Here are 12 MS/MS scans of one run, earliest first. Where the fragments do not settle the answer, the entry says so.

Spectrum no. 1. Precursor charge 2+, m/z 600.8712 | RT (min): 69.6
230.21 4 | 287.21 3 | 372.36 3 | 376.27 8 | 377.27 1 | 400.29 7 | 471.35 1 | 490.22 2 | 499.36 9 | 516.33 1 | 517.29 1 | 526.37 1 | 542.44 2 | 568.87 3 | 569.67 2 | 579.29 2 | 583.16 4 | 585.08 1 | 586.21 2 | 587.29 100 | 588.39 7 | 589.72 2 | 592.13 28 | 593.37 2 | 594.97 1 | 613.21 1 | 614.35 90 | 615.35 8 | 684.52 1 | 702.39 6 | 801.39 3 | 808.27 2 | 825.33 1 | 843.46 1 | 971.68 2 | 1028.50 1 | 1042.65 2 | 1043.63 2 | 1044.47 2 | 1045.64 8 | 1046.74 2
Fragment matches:
mz,ion
376.27,y1 +K[TMT6plex]
587.29,y3 +PN
702.39,y4 +D
801.39,y5 +V
287.21,b1 +[TMT6plex]-G
400.29,b2 +L
499.36,b3 +V
614.35,b4 +D
372.36,a2
592.13,precursor-H2O^2
377.27,y1 isotope
588.39,y3 isotope
615.35,b4 isotope
Best match: [TMT6plex]-GLVDPNK[TMT6plex]
Estimated confidence: weak, 50%
Runners-up: [TMT6plex]-GIVDPNK[TMT6plex] - weak, 50%
The I/L forms fit the peaks equally well.

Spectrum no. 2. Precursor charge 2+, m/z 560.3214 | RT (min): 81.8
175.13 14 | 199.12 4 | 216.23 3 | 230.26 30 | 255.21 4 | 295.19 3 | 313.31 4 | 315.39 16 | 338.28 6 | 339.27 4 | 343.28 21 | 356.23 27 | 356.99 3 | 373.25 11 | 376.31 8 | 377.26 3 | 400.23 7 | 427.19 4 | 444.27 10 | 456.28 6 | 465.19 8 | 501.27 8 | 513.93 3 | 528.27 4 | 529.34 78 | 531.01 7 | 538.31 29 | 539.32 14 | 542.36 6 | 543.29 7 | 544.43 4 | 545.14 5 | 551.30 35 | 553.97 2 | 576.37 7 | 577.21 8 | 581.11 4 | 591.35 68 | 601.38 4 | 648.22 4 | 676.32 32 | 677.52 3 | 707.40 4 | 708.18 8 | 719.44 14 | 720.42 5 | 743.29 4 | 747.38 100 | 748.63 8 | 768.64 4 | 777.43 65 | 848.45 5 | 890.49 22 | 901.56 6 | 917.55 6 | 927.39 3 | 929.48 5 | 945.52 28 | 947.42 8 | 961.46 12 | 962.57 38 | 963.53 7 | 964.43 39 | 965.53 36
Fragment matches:
mz,ion
175.13,y1 +R
343.28,y3 +AP
543.29,y5 +LS
377.26,b1 +[TMT6plex]-F
577.21,b3 +AE
777.43,b5 +LS
848.45,b6 +A
945.52,b7 +P
255.21,y2-NH3
917.55,a7
551.30,precursor-H2O^2
Best match: [TMT6plex]-FAELSAPR
Estimated confidence: strong, 90%

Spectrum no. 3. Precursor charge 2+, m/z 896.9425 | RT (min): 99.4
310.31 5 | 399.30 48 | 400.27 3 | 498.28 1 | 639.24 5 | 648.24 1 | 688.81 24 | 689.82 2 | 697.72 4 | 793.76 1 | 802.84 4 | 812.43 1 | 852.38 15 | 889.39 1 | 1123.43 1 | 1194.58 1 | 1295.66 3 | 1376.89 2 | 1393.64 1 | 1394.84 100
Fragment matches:
mz,ion
399.30,y4
498.28,y5 +V
889.39,b6
1123.43,b8 +SM[Oxidation]
1194.58,b9 +A
1295.66,b10 +T
1394.84,b11 +V
1376.89,b11-H2O
400.27,y4 isotope
Best match: [TMT6plex]-NQC[Carbamidomethyl]GEASM[Oxidation]ATVPIVA
Estimated confidence: strong, 90%

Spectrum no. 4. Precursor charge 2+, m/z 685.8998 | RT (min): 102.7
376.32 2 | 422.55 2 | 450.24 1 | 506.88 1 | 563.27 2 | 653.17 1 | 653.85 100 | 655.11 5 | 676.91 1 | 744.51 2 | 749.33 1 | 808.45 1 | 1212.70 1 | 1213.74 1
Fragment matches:
mz,ion
376.32,y1 +K[TMT6plex]
450.24,b2 +[TMT6plex]-GY
563.27,b3 +I
749.33,b4 +W
Best match: [TMT6plex]-GYIWM[Oxidation]VK[TMT6plex]
Estimated confidence: strong, 90%

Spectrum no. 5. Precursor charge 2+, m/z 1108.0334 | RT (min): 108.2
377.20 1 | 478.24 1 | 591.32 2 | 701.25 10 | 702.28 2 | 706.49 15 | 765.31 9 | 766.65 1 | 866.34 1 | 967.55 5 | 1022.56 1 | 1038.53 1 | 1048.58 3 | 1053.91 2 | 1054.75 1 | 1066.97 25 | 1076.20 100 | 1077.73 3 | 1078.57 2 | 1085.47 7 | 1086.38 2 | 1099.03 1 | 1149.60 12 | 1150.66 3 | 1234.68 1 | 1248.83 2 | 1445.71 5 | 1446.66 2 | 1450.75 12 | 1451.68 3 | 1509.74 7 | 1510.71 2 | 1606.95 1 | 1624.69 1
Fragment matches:
mz,ion
765.31,y7
1149.60,y11
1509.74,y14 +C[Carbamidomethyl]TV
706.49,b4
967.55,b6 +C[Carbamidomethyl]T
1066.97,b7 +V
1234.68,b9 +PA
1450.75,b11 +TD
1048.58,b7-H2O
1150.66,y11 isotope
1451.68,b11 isotope
1510.71,y14 isotope
Best match: [TMT6plex]-FTLDC[Carbamidomethyl]TVPATDGVM[Oxidation]EASR
Estimated confidence: very strong, 99%

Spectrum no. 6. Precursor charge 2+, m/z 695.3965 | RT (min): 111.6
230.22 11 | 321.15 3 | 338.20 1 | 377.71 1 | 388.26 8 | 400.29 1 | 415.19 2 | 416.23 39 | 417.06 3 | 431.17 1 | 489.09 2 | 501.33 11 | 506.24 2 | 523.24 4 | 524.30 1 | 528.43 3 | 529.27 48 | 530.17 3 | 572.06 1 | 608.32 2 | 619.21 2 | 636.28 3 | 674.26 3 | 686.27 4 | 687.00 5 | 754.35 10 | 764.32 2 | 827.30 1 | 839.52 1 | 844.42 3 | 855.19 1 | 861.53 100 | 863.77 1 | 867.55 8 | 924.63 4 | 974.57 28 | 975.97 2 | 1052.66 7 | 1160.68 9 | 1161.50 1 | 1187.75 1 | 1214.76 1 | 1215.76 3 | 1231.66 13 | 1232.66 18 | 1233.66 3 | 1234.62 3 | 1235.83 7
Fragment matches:
mz,ion
338.20,y2 +YR
523.24,y4 +GQ
636.28,y5 +L
861.53,y7 +PQ
974.57,y8 +I
416.23,b1 +[TMT6plex]-W
529.27,b2 +I
754.35,b4 +PQ
867.55,b5 +L
924.63,b6 +G
1052.66,b7 +Q
1215.76,b8 +Y
321.15,y2-NH3
844.42,y7-NH3
388.26,a1
501.33,a2
686.27,precursor-H2O^2
417.06,b1 isotope
524.30,y4 isotope
530.17,b2 isotope
Best match: [TMT6plex]-WIPQLGQYR
Estimated confidence: very strong, 99%

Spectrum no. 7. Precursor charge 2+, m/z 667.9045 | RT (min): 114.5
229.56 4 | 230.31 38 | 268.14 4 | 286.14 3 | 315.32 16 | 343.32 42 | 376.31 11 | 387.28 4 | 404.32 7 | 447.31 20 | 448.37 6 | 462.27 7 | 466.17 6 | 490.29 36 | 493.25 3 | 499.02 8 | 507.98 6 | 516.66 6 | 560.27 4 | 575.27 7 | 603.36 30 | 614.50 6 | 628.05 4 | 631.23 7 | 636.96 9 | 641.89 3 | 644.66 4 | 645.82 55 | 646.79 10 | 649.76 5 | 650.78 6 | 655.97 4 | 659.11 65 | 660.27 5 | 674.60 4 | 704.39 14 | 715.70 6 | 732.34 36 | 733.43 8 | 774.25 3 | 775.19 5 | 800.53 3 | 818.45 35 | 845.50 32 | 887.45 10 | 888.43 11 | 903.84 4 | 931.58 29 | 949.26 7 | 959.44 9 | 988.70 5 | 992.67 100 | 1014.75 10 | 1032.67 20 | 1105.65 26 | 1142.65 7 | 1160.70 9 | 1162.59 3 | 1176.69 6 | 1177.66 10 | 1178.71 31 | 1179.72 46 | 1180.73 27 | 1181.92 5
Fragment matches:
mz,ion
404.32,y3 +TQR
732.34,y6 +TNL
845.50,y7 +L
992.67,y8 +F
343.32,b1 +[TMT6plex]-L
490.29,b2 +F
603.36,b3 +L
704.39,b4 +T
818.45,b5 +N
931.58,b6 +L
1032.67,b7 +T
1160.70,b8 +Q
286.14,y2-NH3
387.28,y3-NH3
800.53,b5-H2O
1142.65,b8-H2O
315.32,a1
462.27,a2
659.11,precursor-H2O^2
733.43,y6 isotope
Best match: [TMT6plex]-LFLTNLTQR
Estimated confidence: very strong, 99%

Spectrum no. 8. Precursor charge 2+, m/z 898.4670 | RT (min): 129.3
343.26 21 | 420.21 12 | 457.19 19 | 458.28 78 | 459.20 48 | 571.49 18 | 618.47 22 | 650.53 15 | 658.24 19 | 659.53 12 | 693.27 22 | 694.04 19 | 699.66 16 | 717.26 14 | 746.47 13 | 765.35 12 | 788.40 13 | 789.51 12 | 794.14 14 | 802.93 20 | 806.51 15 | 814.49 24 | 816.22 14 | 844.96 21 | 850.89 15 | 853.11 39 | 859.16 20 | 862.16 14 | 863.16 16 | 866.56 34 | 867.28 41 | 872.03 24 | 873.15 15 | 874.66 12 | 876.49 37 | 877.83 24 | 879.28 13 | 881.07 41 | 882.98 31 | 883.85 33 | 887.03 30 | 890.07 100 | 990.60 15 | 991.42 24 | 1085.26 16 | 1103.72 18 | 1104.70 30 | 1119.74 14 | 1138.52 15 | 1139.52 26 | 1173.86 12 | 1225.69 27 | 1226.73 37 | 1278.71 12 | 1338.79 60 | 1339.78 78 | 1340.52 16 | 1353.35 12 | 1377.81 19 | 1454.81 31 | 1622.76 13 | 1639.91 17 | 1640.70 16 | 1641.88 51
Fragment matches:
mz,ion
420.21,y4
693.27,y6 +C[Carbamidomethyl]L
806.51,y7 +I
1138.52,y10 +SMN
1225.69,y11 +S
1338.79,y12 +L
343.26,b1 +[TMT6plex]-L
458.28,b2 +D
571.49,b3 +L
658.24,b4 +S
876.49,b6 +SM
990.60,b7 +N
1103.72,b8 +I
788.40,y7-H2O
Best match: [TMT6plex]-LDLSSMNIC[Carbamidomethyl]LSTGR
Estimated confidence: very strong, 99%

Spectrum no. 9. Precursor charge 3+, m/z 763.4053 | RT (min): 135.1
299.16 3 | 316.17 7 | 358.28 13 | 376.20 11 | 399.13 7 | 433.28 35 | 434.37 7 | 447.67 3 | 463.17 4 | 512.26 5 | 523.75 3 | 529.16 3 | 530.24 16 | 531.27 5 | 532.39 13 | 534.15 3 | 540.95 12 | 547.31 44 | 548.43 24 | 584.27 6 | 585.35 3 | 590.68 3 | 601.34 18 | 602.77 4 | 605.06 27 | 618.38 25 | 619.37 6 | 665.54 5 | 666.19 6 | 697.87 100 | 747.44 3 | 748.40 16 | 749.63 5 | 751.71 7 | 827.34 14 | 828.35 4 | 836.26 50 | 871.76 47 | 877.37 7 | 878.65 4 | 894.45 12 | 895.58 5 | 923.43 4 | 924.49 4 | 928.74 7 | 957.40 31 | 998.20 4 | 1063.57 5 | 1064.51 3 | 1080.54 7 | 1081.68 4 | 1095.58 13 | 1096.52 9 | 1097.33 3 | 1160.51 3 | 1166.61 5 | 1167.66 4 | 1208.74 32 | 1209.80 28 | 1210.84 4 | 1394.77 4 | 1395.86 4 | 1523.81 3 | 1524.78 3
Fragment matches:
mz,ion
376.20,y1 +K[TMT6plex]
433.28,y2 +G
547.31,y3 +N
618.38,y4 +A
894.45,y6 +EF
1080.54,y7 +W
540.95,y7^2
584.27,b3 +[TMT6plex]-QPE
923.43,b6 +LPE
1095.58,b8 +GD
1208.74,b9 +I
605.06,b9^2
1394.77,b10 +W
697.87,b10^2
1523.81,b11 +E
836.26,b12^2 +F
871.76,b13^2 +A
957.40,b15^2 +NG
530.24,y3-NH3
601.34,y4-NH3
747.44,y5-H2O
1063.57,y7-NH3
358.28,b1 or y1-H2O
827.34,b12-H2O^2 or b12-NH3^2
434.37,y2 isotope
531.27,y3-NH3 isotope
585.35,b3 isotope
619.37,y4 isotope
895.58,y6 isotope
1064.51,y7-NH3 isotope
1081.68,y7 isotope
1096.52,b8 isotope
1209.80,b9 isotope
1395.86,b10 isotope
1524.78,b11 isotope
Best match: [TMT6plex]-QPELPEGDIWEFANGK[TMT6plex]
Estimated confidence: very strong, 99%

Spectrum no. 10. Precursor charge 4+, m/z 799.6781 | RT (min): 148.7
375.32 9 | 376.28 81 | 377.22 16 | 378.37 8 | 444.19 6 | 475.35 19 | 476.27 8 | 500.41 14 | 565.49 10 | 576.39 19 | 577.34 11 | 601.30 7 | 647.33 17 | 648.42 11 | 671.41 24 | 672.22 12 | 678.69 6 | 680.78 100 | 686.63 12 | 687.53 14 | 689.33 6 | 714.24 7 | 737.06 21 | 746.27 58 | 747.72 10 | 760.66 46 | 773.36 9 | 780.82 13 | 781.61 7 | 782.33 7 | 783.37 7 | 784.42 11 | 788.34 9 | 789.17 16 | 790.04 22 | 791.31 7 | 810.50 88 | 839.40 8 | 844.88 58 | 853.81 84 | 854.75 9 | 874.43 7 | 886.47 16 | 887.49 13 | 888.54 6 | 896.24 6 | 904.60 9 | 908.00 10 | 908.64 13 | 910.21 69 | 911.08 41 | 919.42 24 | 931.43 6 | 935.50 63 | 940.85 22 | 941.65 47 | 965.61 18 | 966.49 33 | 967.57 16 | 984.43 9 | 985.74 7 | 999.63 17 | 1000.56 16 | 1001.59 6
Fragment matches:
mz,ion
376.28,y1 +K[TMT6plex]
475.35,y2 +V
576.39,y3 +T
647.33,y4 +A
760.66,y5 +I
601.30,b4
773.36,b6 +TA
886.47,b7 +L
999.63,b8 +I
853.81,b14^2
910.21,b15-H2O^2
377.22,y1 isotope
Best match: [TMT6plex]-ATQATALIEEDFVSMPTDSAQIATVK[TMT6plex]
Estimated confidence: very strong, 99%

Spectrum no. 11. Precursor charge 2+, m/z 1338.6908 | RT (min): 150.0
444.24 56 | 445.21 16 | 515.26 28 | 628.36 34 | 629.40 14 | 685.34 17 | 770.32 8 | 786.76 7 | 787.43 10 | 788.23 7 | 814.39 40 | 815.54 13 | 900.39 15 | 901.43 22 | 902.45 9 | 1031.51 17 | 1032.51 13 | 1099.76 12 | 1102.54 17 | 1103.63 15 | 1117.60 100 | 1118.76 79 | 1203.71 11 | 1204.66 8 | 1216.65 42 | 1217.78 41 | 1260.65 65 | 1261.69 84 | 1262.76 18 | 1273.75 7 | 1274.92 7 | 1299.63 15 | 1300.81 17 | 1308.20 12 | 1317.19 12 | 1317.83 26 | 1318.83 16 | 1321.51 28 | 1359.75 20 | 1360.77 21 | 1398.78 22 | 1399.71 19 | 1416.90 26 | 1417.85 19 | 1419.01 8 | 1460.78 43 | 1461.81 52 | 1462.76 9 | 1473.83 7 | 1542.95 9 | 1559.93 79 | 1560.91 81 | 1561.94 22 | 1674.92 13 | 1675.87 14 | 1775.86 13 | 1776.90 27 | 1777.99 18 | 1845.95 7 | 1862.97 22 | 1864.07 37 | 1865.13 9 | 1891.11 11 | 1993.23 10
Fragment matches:
mz,ion
787.43,y6
900.39,y7 +L
1031.51,y8 +M
1102.54,y9 +A
1203.71,y10 +T
1260.65,y11 +G
1359.75,y12 +V
1460.78,y13 +T
1559.93,y14 +V
1674.92,y15 +D
1775.86,y16 +T
1862.97,y17 +S
444.24,b2 +[TMT6plex]-VD
515.26,b3 +A
628.36,b4 +L
685.34,b5 +G
814.39,b6 +E
901.43,b7 +S
1117.60,b9 +TD
1216.65,b10 +V
1317.83,b11 +T
1416.90,b12 +V
1473.83,b13 +G
1776.90,b16 +TAM
770.32,y6-NH3
1845.95,y17-NH3
1299.63,b11-H2O
1398.78,b12-H2O
445.21,b2 isotope
629.40,b4 isotope
815.54,b6 isotope
902.45,b7 isotope
1032.51,y8 isotope
1118.76,b9 isotope
1204.66,y10 isotope
1217.78,b10 isotope
1318.83,b11 isotope
1360.77,y12 isotope
1399.71,b12-H2O isotope
1417.85,b12 isotope
1560.91,y14 isotope
1675.87,y15 isotope
1777.99,b16 isotope
Best match: [TMT6plex]-VDALGESTDVTVGTAMLQQLENR
Estimated confidence: very strong, 99%

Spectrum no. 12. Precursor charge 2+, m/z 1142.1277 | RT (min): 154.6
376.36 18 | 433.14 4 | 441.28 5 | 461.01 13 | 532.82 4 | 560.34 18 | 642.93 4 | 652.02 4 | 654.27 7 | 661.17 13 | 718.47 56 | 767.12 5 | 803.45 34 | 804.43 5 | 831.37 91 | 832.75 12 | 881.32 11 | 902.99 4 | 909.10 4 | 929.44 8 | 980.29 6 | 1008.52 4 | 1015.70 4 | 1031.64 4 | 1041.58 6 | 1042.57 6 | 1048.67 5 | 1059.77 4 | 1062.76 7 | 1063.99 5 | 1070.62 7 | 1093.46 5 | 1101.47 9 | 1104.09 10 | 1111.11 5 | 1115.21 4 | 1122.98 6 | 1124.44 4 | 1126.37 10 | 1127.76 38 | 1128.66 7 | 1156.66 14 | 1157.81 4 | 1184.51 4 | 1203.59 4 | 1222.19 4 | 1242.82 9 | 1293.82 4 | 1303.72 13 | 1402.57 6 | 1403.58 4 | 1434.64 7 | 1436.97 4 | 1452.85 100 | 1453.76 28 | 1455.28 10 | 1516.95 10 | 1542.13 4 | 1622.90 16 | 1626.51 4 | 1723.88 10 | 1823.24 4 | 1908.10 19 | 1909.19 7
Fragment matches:
mz,ion
376.36,y1 +K[TMT6plex]
654.27,y3 +YD
881.32,y5 +NL
1127.76,y7 +FV
1242.82,y8 +D
1452.85,y10 +PL
1622.90,y12 +GL
1723.88,y13 +T
1823.24,y14 +V
461.01,b2 +[TMT6plex]-AC[Carbamidomethyl]
560.34,b3 +V
661.17,b4 +T
718.47,b5 +G
831.37,b6 +L
1041.58,b8 +PL
1156.66,b9 +D
1303.72,b10 +F
1516.95,b12 +VN
1908.10,b15 +LYD
433.14,a2
803.45,a6
1157.81,b9 isotope
1453.76,y10 isotope
1909.19,b15 isotope
Best match: [TMT6plex]-AC[Carbamidomethyl]VTGLPLDFVNLYDK[TMT6plex]
Estimated confidence: very strong, 99%

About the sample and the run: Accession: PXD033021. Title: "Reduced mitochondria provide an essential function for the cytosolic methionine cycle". Sample species: Paratrimastix pyriformis. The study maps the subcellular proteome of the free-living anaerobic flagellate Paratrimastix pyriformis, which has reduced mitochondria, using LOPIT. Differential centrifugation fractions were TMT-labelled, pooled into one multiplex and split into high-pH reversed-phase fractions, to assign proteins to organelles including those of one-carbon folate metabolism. Conditions of this sample: material: cells; tmt channels: differential centrifugation subcellular fractions (LOPIT). For digestion, trypsin was used. How were the spectra acquired? On Orbitrap Fusion, using CID. The fragment scans are low resolution (about ±0.5 m/z).